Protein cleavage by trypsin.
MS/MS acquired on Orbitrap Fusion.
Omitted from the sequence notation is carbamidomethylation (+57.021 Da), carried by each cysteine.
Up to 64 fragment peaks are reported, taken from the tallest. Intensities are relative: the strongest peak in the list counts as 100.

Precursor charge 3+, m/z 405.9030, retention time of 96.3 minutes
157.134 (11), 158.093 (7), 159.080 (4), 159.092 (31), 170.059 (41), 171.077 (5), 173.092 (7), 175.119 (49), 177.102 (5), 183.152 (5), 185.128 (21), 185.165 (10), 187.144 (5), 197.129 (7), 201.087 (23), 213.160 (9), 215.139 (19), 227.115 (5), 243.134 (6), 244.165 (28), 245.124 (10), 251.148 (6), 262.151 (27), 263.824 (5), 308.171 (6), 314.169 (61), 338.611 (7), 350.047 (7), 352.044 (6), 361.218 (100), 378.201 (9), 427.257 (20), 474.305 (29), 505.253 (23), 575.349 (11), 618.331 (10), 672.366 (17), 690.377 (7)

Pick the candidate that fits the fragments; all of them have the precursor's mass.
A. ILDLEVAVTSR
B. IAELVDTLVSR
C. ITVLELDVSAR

Option B, IAELVDTLVSR. For the b and y ions, the match counts are 2 for A, 9 for B and 2 for C.

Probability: 99%
Fragment matches:
  361.218 y3
  314.169 b3
  175.119 y1
  474.305 y4
  262.151 y2
  201.087 int(AE)
  185.128 b2
  427.257 b4
  215.139 int(TL)
  672.366 y6-H2O
  157.134 a2
  575.349 y5
  245.124 y2-NH3
  185.165 int(LV-CO)
  213.160 int(LV)
  158.093 y1-NH3
  173.092 int(AE-CO)
  197.129 int(TL-H2O)
  690.377 y6
  243.134 int(EL)
  187.144 int(TL-CO)